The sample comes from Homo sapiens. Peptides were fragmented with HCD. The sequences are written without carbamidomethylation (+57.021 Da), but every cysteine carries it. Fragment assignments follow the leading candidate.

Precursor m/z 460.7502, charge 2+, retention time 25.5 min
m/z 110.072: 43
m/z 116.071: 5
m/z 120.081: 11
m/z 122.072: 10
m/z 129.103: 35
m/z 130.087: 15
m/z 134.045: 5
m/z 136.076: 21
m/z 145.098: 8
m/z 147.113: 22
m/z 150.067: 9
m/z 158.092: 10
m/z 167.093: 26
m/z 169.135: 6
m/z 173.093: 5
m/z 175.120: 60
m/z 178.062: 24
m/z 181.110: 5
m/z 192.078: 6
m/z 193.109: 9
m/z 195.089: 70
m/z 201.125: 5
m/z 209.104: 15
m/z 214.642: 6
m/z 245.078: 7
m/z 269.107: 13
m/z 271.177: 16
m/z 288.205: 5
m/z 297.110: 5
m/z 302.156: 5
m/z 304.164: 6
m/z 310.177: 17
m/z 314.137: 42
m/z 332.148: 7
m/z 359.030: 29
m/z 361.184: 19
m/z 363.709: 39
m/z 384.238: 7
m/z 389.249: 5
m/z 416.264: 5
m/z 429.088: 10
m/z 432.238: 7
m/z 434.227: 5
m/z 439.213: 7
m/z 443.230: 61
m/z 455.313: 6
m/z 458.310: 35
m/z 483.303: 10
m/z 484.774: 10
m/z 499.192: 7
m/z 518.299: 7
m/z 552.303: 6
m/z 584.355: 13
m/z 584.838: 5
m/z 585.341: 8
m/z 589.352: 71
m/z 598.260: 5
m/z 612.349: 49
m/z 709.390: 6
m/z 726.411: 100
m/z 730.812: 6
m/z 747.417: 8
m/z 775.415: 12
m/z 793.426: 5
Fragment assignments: 175.120 y1, 288.205 y2, 458.310 y4, 589.352 y5, 726.411 y6, 363.709 y6^2+, 432.238 y7^2+, 195.089 b2, 332.148 b3, 158.092 y1-NH3, 271.177 y2-NH3, 709.390 y6-NH3, 314.137 b3-H2O, 167.093 a2, 269.107 int(HM), 302.156 int(MAV), 439.213 int(HMAV), 110.072 imm H
Peptide call: GHHMAVLR
Posterior probability: 0.99
PTMs: none
Theoretical neutral mass: 919.4810 Da
Mass error: +5.2 ppm
Protein: Kelch-like protein 34 (KLHL34, Q8N239)
Location: 518-525